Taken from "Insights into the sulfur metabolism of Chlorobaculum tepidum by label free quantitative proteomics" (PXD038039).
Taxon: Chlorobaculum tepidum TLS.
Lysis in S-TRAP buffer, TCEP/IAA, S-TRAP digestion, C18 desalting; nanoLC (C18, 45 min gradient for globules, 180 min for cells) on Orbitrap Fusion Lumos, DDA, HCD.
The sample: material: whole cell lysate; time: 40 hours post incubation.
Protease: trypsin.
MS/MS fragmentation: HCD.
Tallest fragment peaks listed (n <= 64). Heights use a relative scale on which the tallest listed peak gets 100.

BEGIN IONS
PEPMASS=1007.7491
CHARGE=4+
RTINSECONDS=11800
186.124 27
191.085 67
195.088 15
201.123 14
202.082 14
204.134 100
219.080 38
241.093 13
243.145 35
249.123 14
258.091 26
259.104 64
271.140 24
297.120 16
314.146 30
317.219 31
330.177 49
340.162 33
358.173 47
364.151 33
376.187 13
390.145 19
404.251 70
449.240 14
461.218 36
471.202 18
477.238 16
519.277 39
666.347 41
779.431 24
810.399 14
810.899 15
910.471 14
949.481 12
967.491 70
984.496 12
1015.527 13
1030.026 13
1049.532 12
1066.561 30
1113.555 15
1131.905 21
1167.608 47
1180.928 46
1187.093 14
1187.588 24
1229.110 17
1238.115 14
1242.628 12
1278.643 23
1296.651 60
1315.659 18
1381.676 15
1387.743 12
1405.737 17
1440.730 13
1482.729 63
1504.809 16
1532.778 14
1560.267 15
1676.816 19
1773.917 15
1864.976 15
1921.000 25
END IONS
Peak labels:
- y2-18, 186.124
- a2, 191.085
- int GH, 195.088
- int TV, 201.123
- int SGG, 202.082
- y2, 204.134
- b2, 219.080
- int FT, 249.123
- b3-18, 258.091
- int SGGG, 259.104
- int GGGV, 271.140
- y3, 317.219
- int FTD, 364.151
- int FEV, 376.187
- b5, 390.145
- y4, 404.251
- b6-18, 471.202
- int FTDI, 477.238
- y5, 519.277
- y6, 666.347
- y7, 779.431
- y14^2, 810.399
- y14^2 iso1, 810.899
- y8, 910.471
- y9-18, 949.481
- y9, 967.491
- y10-17, 1049.532
- y10, 1066.561
- y11, 1167.608
- y12-18, 1278.643
- y12, 1296.651
- y13, 1482.729
- y15, 1676.816
Possible identities:
- MSGGGVFTDILAAAGRIFEVMVEGHWETVGMLFDSLGK	0.90
Mods: none; Theoretical neutral mass: 4026.9682 Da; Precursor error: -0.2 ppm; Explained intensity: 63%; Protein's organism: Chlorobaculum tepidum; Neutral mass: 4026.967 Da; Order taken from the database: M1-S2, V6-E23, G37-K38